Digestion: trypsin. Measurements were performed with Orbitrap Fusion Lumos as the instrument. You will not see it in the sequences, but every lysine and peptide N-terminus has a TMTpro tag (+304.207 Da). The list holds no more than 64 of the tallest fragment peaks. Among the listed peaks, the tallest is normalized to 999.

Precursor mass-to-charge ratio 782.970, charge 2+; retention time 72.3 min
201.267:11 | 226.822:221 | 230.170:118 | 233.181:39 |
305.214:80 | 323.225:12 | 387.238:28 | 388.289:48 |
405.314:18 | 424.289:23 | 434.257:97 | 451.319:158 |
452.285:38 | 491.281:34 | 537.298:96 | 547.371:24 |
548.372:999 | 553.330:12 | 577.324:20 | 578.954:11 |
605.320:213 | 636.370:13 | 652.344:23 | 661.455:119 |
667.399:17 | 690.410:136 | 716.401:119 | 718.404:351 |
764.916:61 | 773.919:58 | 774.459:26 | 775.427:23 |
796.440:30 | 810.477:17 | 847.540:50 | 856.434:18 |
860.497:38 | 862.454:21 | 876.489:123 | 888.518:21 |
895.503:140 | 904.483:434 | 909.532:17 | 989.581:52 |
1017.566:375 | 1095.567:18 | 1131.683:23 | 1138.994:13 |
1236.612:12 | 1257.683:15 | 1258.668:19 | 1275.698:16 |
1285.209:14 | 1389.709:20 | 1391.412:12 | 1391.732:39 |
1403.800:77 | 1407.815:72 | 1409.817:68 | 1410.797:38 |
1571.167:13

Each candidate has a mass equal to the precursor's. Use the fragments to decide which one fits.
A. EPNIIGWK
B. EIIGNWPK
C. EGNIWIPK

Final answer: C, EGNIWIPK.

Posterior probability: 99%
Interpreted peaks:
* 451.319 = y1 +K
* 548.372 = y2 +P
* 661.455 = y3 +I
* 847.540 = y4 +W
* 1131.683 = y7 +GNI
* 434.257 = b1 +E
* 491.281 = b2 +G
* 605.320 = b3 +N
* 718.404 = b4 +I
* 904.483 = b5 +W
* 1017.566 = b6 +I
* 577.324 = a3
* 690.410 = a4
* 876.489 = a5
* 774.459 = parent-NH3 2+
* 305.214 = cleaved tag